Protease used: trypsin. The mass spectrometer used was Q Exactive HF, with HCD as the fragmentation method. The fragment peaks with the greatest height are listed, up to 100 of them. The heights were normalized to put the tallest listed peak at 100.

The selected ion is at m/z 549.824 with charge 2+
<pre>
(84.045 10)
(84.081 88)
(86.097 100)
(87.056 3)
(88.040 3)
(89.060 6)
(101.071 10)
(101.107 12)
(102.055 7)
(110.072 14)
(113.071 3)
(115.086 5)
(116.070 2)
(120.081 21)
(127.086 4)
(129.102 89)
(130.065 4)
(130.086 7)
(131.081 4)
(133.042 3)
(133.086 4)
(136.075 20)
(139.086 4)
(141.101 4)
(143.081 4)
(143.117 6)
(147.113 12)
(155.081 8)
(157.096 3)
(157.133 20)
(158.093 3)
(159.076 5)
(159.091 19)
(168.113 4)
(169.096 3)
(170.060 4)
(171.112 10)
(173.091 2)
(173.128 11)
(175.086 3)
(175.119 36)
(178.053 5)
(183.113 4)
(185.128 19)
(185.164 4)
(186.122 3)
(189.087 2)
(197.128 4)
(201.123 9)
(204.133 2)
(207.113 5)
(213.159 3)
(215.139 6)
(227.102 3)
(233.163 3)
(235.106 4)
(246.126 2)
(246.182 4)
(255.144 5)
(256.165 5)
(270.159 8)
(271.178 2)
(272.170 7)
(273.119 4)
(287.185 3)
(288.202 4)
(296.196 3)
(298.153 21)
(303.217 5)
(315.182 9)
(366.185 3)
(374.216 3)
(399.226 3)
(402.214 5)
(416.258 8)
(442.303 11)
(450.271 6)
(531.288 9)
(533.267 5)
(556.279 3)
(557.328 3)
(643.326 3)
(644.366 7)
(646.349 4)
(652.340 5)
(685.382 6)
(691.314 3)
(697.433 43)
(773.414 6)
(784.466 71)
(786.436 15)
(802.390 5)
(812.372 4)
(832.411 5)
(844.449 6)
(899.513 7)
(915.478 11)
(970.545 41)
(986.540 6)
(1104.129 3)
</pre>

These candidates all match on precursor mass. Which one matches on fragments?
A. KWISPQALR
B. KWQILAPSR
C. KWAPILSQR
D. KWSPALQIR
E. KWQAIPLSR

D fits best. Matched b and y ions by option: 5 for A, 5 for B, 4 for C, 8 for D and 4 for E.

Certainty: 99%
Labelled peaks: [(175.119, "y1"), (288.202, "y2"), (416.258, "y3"), (697.433, "y6"), (784.466, "y7"), (970.545, "y8"), (315.182, "b2"), (402.214, "b3"), (158.093, "y1-NH3"), (271.178, "y2-NH3"), (298.153, "b2-NH3"), (101.107, "a1"), (287.185, "a2"), (374.216, "a3"), (84.045, "imm. Q-NH3"), (84.081, "imm. K-NH3"), (86.097, "imm. L/I"), (101.071, "imm. Q"), (159.091, "imm. W")]